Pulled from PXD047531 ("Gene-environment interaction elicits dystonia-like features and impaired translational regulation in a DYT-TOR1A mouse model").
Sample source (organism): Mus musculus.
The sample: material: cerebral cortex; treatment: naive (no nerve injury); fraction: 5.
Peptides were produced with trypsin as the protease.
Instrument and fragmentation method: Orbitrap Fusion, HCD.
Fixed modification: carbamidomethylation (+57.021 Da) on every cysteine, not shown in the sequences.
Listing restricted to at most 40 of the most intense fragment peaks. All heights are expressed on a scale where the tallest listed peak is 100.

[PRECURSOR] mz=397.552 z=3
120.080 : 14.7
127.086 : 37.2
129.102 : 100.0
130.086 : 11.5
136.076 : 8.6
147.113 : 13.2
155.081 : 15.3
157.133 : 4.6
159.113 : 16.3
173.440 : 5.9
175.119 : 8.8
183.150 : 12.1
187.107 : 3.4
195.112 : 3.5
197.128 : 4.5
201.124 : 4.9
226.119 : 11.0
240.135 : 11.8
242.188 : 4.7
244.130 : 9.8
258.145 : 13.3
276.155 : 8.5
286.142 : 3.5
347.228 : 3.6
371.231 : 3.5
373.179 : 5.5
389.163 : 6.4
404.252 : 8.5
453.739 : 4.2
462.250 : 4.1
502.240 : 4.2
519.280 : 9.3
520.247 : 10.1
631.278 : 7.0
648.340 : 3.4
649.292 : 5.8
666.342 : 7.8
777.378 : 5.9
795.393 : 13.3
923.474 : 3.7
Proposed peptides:
1. GPLKEFDKEK - very high
Modifications: none
Formula: C54H87N13O17
Calculated mass: 1189.6343 Da
Share of listed intensity explained: 67%
From protein: Membrane protein MLC1 (Mlc1, Q8VHK5)
Protein positions: 362-371
Precursor neutral mass: 1189.634 Da
Order taken from the database: G1-P2
Annotated peaks:
immonium F: 120.08
a2: 127.09
y1-18: 129.10
y1-17: 130.09
y1: 147.11
b2: 155.08
internal LK: 242.19
internal DK: 244.13
y2-18: 258.15
y2: 276.16
internal LKE: 371.23
y3: 404.25
y7-17^2: 453.74
y7^2: 462.25
y4: 519.28
y5-18: 648.34
y5: 666.34
y6-18: 777.38
y6: 795.39
y7: 923.47